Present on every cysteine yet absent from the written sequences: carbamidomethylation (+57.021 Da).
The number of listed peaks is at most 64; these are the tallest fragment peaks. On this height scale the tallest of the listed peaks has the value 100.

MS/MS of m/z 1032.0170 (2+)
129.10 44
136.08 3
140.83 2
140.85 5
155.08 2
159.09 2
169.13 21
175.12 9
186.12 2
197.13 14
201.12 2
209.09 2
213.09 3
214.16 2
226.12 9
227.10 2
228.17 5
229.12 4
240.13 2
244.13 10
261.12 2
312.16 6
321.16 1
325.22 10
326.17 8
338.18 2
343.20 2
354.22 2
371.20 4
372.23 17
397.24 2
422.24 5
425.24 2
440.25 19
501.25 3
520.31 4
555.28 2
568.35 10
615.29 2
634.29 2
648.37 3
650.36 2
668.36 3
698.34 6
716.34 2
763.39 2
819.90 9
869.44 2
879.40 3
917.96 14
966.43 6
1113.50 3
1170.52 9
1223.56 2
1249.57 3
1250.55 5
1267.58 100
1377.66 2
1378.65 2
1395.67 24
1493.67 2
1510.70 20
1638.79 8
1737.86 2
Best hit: IDPVKDKPGFSYTNYYR [0.99]
Modifications: none
Molecular formula: C96H139N23O28
Monoisotopic mass: 2062.0160 Da
Explained intensity: 80%
Bond coverage: 15 of 16
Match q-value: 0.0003
Organism: Treponema denticola
Neutral mass: 2062.019 Da
Peaks accounted for:
129.10 44 ?
136.08 3 immonium Y
140.83 2 ?
140.85 5 ?
155.08 2 int PG
159.09 2 ?
169.13 21 int PV-CO
175.12 9 y_1
186.12 2 ?
197.13 14 int PV
201.12 2 a_2
209.09 2 ?
213.09 3 int DP
214.16 2 ?
226.12 9 ?
227.10 2 ?
228.17 5 int VK
229.12 4 b_2
240.13 2 ?
244.13 10 int KD
261.12 2 ?
312.16 6 int DPV
321.16 1 y_2-NH3
325.22 10 int PVK
326.17 8 b_3
338.18 2 y_2
343.20 2 int VKD
354.22 2 ?
371.20 4 ?
372.23 17 int KDK
397.24 2 a_4
422.24 5 ?
425.24 2 b_4
440.25 19 int DPVK
501.25 3 y_3
520.31 4 ?
555.28 2 ?
568.35 10 int PVKDK
615.29 2 y_4
634.29 2 y_10²⁺
648.37 3 ?
650.36 2 b_6-H2O
668.36 3 b_6
698.34 6 y_11²⁺
716.34 2 y_5
763.39 2 ?
819.90 9 y_13²⁺
869.44 2 ?
879.40 3 y_6
917.96 14 y_15²⁺
966.43 6 y_7
1113.50 3 y_8
1170.52 9 y_9
1223.56 2 ?
1249.57 3 y_10-H2O
1250.55 5 y_10-NH3
1267.58 100 y_10
1377.66 2 y_11-H2O
1378.65 2 y_11-NH3
1395.67 24 y_11
1493.67 2 y_12-NH3
1510.70 20 y_12
1638.79 8 y_13
1737.86 2 y_14

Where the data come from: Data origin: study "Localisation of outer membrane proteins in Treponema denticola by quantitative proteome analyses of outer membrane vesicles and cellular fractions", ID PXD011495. The biological source of the sample is Treponema denticola ATCC 35405. Experimental condition: strain: ATCC 35405. The proteins underwent trypsin digestion. The instrument was Q Exactive, and the fragmentation method was HCD.